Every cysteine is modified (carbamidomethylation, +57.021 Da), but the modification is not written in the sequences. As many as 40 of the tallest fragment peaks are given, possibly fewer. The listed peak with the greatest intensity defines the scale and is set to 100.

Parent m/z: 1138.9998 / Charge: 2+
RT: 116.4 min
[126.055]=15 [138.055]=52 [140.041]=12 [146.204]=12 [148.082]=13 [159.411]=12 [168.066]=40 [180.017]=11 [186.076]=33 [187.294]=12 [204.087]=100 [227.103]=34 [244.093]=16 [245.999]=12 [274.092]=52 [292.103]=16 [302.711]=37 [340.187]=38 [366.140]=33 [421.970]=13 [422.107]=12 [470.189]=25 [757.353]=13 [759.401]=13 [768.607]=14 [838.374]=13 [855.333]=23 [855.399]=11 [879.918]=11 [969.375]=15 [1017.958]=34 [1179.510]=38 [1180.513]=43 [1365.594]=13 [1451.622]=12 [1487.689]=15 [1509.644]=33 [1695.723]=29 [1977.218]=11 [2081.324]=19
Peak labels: b2 (244.093) | b4 (470.189) | y7-H3PO4 (757.353) | y7 (855.333) | y8 (969.375) | y10 (1179.510) | y10 M+1 (1180.513) | y13 (1451.622)
Suggested sequence: DQPEIWGSGQPINPSMES[Phospho]PK
Confidence: probable
Other possibilities: nothing close
Modifications: phosphorylation on S18; Molecular formula: C95H146N25O36PS; Theoretical neutral mass: 2275.9821 Da; Mass error: +1.3 ppm; Bond coverage: 6 of 19; Protein: SH3-containing GRB2-like protein 3-interacting protein 1 (SGIP1, Q9BQI5); Protein positions: 219-238; Protein's organism: Homo sapiens; Neutral mass: 2275.985 Da; Peptide ends: one end was not made by the enzyme; Order not fixed by the main ion series: D1-Q2, P3-E4, I5-G7, S8-Q10, P11-I12, P14-K20

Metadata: Sample source (organism): Homo sapiens. The proteins underwent trypsin digestion. Acquired on Q Exactive HF with HCD.